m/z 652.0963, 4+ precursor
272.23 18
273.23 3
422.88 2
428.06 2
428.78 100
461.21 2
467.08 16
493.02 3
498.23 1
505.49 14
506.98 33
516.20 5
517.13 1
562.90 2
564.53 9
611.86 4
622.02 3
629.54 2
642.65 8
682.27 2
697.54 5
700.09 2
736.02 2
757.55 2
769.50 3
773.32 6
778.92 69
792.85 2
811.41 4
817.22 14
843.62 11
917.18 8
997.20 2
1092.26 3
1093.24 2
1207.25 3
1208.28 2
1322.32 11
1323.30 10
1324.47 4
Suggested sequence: [TMT6plex]-AQSPC[Carbamidomethyl]FGDDDPAK[TMT6plex]K[TMT6plex]EPR (prob. 99%)
Mods: a TMT 6/10/11-plex tag on the N-terminus, carbamidomethylation on C5, a TMT 6/10/11-plex tag on K13 and a TMT 6/10/11-plex tag on K14
Calculated monoisotopic mass: 2604.3575 Da
Mass error: -0.5 ppm
Intensity explained: 72%
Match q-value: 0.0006
Protein: Secernin-1 (Scrn1, Q9CZC8)
Neutral mass: 2604.356 Da
Stretches of unproven order: A1-Q2, P4-C5, G7-D8, P11-E15, P16-R17
Interpreted peaks:
| m/z | ion |
|---|---|
| 272.23 | y(2) |
| 428.78 | b(2) |
| 467.08 | y(8)^3 |
| 505.49 | y(9)^3 |
| 516.20 | b(3) |
| 517.13 | b(3) isotope |
| 700.09 | y(8)^2 |
| 757.55 | y(9)^2 |
| 773.32 | b(5) |
| 778.92 | b(15)^3 |
| 843.62 | y(11)^2 |
| 917.18 | y(12)^2 |
| 1092.26 | b(8) |
| 1093.24 | b(8) isotope |
| 1207.25 | b(9) |
| 1208.28 | b(9) isotope |
| 1322.32 | b(10) |
| 1323.30 | b(10) isotope |

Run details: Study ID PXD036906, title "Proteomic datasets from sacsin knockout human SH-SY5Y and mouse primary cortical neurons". Species: Mus musculus. The peptides come from proteins digested with trypsin. Peptides were fragmented with CID. Low-resolution MS/MS; allow 0.5 m/z on fragment masses.